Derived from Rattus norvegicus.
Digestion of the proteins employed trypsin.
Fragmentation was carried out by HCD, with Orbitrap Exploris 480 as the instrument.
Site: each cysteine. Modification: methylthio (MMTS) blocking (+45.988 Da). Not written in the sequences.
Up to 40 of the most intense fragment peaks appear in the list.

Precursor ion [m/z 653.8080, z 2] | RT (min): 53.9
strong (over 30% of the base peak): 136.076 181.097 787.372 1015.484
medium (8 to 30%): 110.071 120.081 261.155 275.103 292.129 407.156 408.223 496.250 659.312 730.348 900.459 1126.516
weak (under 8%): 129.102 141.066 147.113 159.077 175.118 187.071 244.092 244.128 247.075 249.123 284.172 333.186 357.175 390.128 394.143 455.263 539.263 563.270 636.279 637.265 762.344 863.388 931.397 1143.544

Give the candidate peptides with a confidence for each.
YQDLGAYYSAR [almost certain]

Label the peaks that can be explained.
136.076  immonium Y
1015.484  y(9)
787.372  y(7)
407.156  b(3)
292.129  b(2)
900.459  y(8)
659.312  y(5)
730.348  y(6)
1126.516  y(10)-NH3
275.103  b(2)-NH3
496.250  y(4)
141.066  SA-H2O internal
563.270  y(10)-H2O++
244.092  QD internal
159.077  SA internal
390.128  b(3)-NH3
333.186  y(3)
1143.544  y(10)
357.175  QDL internal
175.118  y(1)

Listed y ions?
y1, y3, y4, y5, y6, y7, y8, y9 and y10.

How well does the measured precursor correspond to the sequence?
theoretical_mz=653.8068; error=+1.9 ppm.